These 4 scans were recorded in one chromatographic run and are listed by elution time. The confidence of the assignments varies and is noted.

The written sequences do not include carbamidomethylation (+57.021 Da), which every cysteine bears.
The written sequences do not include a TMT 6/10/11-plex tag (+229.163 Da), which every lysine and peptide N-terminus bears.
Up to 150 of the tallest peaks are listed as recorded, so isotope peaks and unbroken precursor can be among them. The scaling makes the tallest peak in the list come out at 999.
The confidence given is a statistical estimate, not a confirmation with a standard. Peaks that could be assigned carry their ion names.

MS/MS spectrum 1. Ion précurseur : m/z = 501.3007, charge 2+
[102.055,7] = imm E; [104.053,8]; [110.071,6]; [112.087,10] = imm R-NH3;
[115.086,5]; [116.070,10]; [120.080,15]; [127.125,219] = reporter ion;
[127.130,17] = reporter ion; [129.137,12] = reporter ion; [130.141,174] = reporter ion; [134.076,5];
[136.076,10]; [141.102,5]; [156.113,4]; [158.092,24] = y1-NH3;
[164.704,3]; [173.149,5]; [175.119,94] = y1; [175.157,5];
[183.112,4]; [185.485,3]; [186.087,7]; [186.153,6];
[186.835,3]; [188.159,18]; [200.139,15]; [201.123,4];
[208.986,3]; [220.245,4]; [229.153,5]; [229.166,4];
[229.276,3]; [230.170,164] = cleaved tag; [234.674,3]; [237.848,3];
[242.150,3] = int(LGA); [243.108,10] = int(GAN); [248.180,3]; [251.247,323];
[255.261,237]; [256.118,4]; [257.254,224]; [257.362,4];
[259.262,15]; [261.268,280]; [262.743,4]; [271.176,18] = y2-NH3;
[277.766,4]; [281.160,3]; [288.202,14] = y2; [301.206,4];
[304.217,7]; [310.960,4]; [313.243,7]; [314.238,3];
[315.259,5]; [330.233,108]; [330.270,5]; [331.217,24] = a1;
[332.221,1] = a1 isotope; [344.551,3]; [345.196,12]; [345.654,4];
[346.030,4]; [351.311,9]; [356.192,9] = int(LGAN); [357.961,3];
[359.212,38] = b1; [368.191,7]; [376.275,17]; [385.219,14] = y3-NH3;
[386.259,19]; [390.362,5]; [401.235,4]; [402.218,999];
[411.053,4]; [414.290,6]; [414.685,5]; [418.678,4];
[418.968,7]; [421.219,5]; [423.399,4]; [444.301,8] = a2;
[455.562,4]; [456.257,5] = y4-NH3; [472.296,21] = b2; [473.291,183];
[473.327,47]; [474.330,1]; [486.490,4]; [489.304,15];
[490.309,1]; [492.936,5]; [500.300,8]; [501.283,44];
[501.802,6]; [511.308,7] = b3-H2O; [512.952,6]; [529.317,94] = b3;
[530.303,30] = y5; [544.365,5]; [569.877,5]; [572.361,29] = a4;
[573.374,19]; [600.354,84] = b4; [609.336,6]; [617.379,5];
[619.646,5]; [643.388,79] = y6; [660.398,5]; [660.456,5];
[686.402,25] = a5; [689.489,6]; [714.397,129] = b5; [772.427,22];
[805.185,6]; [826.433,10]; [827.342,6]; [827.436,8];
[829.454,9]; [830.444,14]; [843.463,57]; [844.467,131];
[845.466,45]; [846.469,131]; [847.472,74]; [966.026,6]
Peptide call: ELGANLR
Est. probability: 90%
Alternative assignments: -
Calculated mass: 1000.5868 Da
Share of listed intensity explained: 28%
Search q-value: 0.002
Neutral mass: 1000.587 Da

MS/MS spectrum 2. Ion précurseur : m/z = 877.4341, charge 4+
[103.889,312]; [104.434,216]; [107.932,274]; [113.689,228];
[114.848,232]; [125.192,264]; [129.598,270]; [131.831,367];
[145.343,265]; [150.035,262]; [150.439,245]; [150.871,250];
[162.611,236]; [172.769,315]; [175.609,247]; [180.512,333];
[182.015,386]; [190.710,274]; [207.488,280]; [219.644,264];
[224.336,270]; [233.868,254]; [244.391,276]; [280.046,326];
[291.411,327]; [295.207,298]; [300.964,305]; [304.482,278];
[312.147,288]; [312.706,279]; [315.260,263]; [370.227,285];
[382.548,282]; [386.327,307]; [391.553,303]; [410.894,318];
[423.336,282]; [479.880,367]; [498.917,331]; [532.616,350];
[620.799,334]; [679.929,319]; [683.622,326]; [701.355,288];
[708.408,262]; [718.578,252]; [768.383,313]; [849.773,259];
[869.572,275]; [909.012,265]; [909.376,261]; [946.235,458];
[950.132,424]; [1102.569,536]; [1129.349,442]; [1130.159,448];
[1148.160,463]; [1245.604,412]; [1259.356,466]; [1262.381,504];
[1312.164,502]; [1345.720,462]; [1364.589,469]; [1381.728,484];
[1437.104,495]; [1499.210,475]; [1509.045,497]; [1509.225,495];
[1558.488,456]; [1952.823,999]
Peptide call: no reliable match
Neutral mass: 3505.707 Da

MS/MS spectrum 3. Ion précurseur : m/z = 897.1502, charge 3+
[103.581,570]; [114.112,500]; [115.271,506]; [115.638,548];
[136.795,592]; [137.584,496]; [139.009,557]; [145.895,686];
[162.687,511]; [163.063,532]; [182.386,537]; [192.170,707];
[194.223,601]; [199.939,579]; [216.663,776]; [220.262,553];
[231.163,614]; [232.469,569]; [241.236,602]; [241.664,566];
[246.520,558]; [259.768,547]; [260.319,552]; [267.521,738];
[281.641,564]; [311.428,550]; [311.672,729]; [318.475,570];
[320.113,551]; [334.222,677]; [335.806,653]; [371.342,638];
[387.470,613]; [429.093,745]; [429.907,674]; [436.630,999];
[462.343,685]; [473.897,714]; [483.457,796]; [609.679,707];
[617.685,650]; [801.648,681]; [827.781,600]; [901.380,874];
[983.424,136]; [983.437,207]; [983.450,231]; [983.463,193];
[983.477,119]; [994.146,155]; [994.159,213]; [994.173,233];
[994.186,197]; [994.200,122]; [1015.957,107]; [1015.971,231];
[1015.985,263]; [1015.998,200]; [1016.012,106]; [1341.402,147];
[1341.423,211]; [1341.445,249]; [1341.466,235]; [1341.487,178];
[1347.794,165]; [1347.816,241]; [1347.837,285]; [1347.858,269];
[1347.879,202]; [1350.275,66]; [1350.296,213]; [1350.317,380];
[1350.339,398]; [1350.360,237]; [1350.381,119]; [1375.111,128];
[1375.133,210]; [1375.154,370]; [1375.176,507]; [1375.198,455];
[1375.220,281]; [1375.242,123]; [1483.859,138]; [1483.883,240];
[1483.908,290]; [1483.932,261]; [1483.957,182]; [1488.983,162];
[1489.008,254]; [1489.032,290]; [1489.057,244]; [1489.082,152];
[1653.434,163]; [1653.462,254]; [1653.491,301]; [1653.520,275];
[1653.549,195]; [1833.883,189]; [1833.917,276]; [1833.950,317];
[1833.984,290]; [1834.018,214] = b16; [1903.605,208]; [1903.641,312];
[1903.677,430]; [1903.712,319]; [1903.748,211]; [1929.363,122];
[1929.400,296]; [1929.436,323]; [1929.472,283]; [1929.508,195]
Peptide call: FGSTFSPSVGLQLIAVSMDM(ox)K
Est. probability: 15%
Alternative assignments: FGSTFSPSVGLQLIAVSM(ox)DMK (10%); TGEEECSKSSSSNNKK via the M+1 peak (10%)
Neutral mass: 2688.429 Da

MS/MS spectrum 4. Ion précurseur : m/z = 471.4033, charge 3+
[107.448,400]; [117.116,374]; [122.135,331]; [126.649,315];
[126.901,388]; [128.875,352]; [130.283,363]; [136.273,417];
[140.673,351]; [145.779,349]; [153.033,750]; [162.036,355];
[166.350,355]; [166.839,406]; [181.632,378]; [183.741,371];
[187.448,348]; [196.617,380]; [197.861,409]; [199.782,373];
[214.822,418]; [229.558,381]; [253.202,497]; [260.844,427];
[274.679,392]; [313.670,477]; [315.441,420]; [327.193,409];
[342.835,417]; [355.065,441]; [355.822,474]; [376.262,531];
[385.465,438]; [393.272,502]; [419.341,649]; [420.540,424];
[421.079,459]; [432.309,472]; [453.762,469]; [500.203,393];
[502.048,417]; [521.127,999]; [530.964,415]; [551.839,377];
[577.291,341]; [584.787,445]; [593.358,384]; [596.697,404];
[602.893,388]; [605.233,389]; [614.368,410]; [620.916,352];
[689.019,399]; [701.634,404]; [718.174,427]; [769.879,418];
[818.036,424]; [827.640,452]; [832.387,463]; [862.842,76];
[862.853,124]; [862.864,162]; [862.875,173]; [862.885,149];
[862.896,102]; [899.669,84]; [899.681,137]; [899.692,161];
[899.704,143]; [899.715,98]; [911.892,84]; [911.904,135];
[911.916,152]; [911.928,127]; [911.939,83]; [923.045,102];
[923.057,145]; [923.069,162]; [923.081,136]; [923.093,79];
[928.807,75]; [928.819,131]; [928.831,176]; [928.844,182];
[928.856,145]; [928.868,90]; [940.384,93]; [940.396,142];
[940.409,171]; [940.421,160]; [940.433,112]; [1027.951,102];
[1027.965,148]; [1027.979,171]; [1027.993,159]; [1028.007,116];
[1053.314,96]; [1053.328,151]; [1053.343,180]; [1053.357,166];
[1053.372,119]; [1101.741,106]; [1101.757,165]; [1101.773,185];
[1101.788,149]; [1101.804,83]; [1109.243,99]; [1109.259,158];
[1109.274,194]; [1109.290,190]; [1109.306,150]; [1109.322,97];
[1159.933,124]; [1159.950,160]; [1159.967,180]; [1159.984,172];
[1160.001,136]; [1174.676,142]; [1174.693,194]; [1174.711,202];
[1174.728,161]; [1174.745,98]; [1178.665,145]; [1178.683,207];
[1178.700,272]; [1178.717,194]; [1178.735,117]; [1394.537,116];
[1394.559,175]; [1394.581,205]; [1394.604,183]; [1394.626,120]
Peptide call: no peptide assigned
Neutral mass: 1411.188 Da

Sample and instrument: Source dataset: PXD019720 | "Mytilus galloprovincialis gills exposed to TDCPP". Material from Mytilus galloprovincialis was analysed. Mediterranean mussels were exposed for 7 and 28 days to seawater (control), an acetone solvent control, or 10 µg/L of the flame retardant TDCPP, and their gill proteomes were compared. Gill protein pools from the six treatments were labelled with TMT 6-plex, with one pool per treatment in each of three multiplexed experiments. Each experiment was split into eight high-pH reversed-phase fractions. The sample: run type: fraction series; material: gills; mixed conditions: control, solvent control (acetone) and TDCPP 10 µg/L at 7 and 28 days; extract: high pH reversed-phase peptide fraction; fraction: fraction 4. Protein digestion was performed with trypsin. The instrument in this experiment was LTQ Orbitrap Elite.